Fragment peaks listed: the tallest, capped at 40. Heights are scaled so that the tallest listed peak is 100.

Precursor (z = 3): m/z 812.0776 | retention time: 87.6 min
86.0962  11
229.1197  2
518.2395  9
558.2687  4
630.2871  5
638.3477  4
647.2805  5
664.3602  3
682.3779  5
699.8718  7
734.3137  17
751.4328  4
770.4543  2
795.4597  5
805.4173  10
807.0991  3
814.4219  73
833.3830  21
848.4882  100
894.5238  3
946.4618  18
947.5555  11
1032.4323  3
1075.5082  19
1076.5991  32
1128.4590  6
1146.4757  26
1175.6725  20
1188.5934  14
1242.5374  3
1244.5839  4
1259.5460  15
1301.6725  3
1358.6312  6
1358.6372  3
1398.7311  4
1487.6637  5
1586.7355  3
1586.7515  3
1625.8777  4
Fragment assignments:
638.3477 y(5)+
751.4328 y(6)+
848.4882 y(7)+
947.5555 y(8)+
1076.5991 y(9)+
1175.6725 y(10)+
558.2687 b(5)+
1032.4323 b(9)+
1146.4757 b(10)+
1259.5460 b(11)+
1358.6312 b(12)+
1487.6637 b(13)+
1586.7355 b(14)+
1128.4590 b(10)-H2O+
1242.5374 b(11)-NH3+
229.1197 int. VE
86.0962 imm. L/I
Plausible peptides:
- QGQMLTEDENIVEVPLTVQYK	0.90
Modified residues: none | Monoisotopic mass: 2433.2097 Da | Share of listed intensity explained: 51% | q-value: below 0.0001 | Neutral mass: 2433.211 Da | Order taken from the database: Q1-L5, T6-E9, T17-K21

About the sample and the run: Derived from Pseudomonas fluorescens. The digest was prepared with trypsin. Acquired on TripleTOF 6600.